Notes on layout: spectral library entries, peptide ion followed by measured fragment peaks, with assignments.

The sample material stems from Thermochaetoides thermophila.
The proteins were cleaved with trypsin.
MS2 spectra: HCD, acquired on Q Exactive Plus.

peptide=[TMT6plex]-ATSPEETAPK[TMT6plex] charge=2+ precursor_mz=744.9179
173.470 9
230.169 42 = whole tag
248.180 4
273.211 11 = a1
301.206 26 = b1
374.258 5 = a2
376.274 10 = y1
402.254 23 = b2
461.291 9 = a3
471.275 5 = b3-H2O
473.327 100 = y2
489.286 43 = b3
544.364 16 = y3
645.412 17 = y4
715.380 15 = b5
722.903 15
723.917 7
735.912 23 = precursor-H2O(2+)
774.454 12 = y5
816.428 4 = a6
844.424 21 = b6
901.448 4
927.459 4 = b7-H2O
945.471 26 = b7
972.484 4
988.511 5 = a8
998.497 6 = b8-H2O
1000.549 45 = y7
1016.507 40 = b8
1087.579 16 = y8
1131.571 4
1188.626 18 = y9
1259.663 11
1313.684 4
1314.694 6
1316.693 4
1330.703 7
1331.703 38
1332.705 40
1333.710 41
Chance of being right: 99%

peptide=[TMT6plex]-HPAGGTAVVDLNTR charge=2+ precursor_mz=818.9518
138.054 3
141.185 3
141.296 2
173.464 13
173.474 4
175.119 6 = y1
175.156 3
176.159 7
204.086 3
230.170 38 = whole tag
248.180 2
339.233 20 = a1
367.228 52 = b1
503.292 23 = y4
522.808 3
567.807 4 = b10(2+)
618.321 3 = y5
635.838 3 = y13(2+)
680.371 3
717.390 4 = y6
758.901 2
768.388 3
790.445 3
796.945 3
809.940 2 = precursor-H2O(2+)
810.427 5
821.445 3 = b7
887.490 2 = y8
920.512 2 = b8
954.472 8
1102.588 7 = y11
1103.578 3
1134.610 11 = b10
1173.620 7 = y12
1227.640 2
1252.654 4 = y13-H2O
1270.672 100 = y13
1407.726 5
1478.760 3
1479.760 12
Chance of being right: 99%

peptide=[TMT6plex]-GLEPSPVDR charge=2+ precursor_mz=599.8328
110.071 12
158.092 12 = y1-NH3
173.465 14
175.118 100 = y1
230.169 55 = whole tag
248.180 37
273.119 10 = y2-NH3
287.191 16 = b1
329.193 14
372.279 11 = a2
376.275 19
400.274 22 = b2
469.240 15 = y4-NH3
486.263 8 = y4
501.322 28 = a3
504.942 22
529.317 78 = b3
545.312 16
584.826 9
590.828 17 = precursor-H2O(2+)
611.837 13
625.385 10
644.382 13
670.351 76 = y6
685.406 11 = a5
695.391 18 = b5-H2O
713.401 49 = b5
799.391 14 = y7
869.456 11
881.528 10 = a7
909.523 13 = b7
969.499 24
1023.517 8
1024.549 50 = b8
1026.523 11
1040.534 19
1041.533 51
1042.539 52
1043.543 65
1044.542 92
Chance of being right: 99%

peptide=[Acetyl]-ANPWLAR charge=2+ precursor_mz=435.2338
112.087 2 = Imm-R-NH3
114.055 20 = b1
125.071 10
139.086 4
141.065 2
158.092 4 = y1-NH3
159.091 6 = Imm-W
167.081 5
170.059 2
173.469 3
175.118 26 = y1
195.076 19
228.097 7 = b2
229.129 7 = y2-NH3
246.155 16 = y2
256.144 19 = int. PW-CO
264.649 3 = y4-NH3(2+)
272.175 5 = int. WL-CO
284.138 24 = int. PW
294.123 12
300.170 3 = int. WL
321.689 36 = y5(2+)
322.118 4
325.149 5 = b3
340.678 2
342.212 5 = y3-NH3
359.239 57 = y3
361.683 21
397.223 8 = int. PWL
468.260 3 = int. PWLA
511.264 4 = int. NPWL
528.291 20 = y4-NH3
545.318 82 = y4
625.347 6 = y5-NH3
642.371 100 = y5
697.379 2
711.392 5
739.388 3 = y6-NH3
756.413 5 = y6
767.382 8
Chance of being right: 99%

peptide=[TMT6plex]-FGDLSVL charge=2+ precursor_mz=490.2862
132.102 20 = y1
159.112 5 = int. SV-CO
173.466 2
183.112 2
187.107 2 = int. SV
230.170 4 = whole tag
231.170 8 = y2
349.242 2 = a1
357.193 3
366.199 4
374.712 1
375.204 2
377.237 4 = b1
401.735 1
434.259 5 = b2
477.301 2
548.283 4
549.286 82 = b3
614.408 2
634.375 3 = a4
661.370 2
662.370 41 = b4
705.412 3
719.391 3
721.407 19 = a5
730.389 5
731.391 100 = b5-H2O
748.399 4
749.401 90 = b5
802.464 2
820.475 8 = a6
830.460 4 = b6-H2O
848.470 8 = b6
Chance of being right: 99%